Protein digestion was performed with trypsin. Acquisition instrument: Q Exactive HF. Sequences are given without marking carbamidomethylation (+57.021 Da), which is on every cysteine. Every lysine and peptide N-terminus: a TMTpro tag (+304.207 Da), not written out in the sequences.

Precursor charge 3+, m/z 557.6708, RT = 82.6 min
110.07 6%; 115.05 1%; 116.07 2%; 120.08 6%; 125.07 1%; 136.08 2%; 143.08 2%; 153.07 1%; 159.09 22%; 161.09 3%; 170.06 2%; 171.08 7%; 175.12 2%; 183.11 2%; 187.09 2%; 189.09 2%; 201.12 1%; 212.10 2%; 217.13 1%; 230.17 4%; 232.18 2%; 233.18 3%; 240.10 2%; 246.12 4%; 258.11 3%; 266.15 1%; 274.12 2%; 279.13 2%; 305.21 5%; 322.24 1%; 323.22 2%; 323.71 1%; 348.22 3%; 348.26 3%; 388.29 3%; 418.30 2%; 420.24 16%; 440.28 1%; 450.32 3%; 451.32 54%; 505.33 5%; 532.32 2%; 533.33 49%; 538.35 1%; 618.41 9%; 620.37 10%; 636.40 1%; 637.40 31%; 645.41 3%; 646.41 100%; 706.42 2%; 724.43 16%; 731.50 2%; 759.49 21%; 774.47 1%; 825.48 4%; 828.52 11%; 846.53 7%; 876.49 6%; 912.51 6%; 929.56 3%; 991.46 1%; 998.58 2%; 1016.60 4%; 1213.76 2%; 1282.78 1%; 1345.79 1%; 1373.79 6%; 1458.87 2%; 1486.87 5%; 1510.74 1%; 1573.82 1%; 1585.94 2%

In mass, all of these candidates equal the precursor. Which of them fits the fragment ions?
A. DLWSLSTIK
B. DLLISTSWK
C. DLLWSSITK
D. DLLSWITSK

The answer is B, DLLISTSWK.

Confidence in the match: 99%
Identified fragments:
646.41	b3
451.32	y1
533.33	b2
637.40	y2
159.09	imm W
759.49	b4
724.43	y3
420.24	b1
828.52	b5-H2O
620.37	y2-NH3
618.41	a3
171.08	int(ST-H2O)
846.53	b5
912.51	y5
305.21	whole tag
505.33	a2
1016.60	b7-H2O
825.48	y4
246.12	int(SW-CO)
161.09	int(ST-CO)
929.56	b6-H2O
731.50	a4
183.11	int(IS-H2O)
274.12	int(SW)
189.09	int(ST)
706.42	y3-H2O
201.12	int(IS)